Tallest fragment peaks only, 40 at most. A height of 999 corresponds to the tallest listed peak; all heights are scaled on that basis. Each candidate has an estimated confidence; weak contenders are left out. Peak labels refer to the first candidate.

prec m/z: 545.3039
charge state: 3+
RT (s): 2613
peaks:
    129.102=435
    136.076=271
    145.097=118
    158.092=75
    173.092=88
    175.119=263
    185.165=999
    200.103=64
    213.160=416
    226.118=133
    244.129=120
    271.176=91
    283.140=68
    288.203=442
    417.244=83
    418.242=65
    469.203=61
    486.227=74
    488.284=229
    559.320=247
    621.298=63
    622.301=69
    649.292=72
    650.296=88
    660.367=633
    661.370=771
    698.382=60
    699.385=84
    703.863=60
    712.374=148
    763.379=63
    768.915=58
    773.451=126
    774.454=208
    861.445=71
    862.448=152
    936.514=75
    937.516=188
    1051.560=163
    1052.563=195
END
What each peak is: 175.119 y1 +R | 288.203 y2 +L | 417.244 y3 +E | 488.284 y4 +A | 559.320 y5 +A | 660.367 y6 +T | 773.451 y7 +I | 936.514 y8 +Y | 213.160 b2 +VL | 698.382 b7 | 861.445 b8 +Y | 158.092 y1-NH3 | 271.176 y2-NH3 | 185.165 a2 | 145.097 internal TA-CO | 173.092 internal TA | 244.129 internal DK | 136.076 immonium Y
Candidate sequences: {"VLAGDKNYITAAELR": "very high, 99%"}
PTMs: none
Chemical formula: C72H120N20O23
Error: +3.9 ppm
Cleavages seen: 9 of 14
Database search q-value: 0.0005
Neutral mass: 1632.890 Da

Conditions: The sample was obtained from Xenopus laevis. The proteins were cleaved with trypsin. What were the spectra measured on? Q Exactive Plus.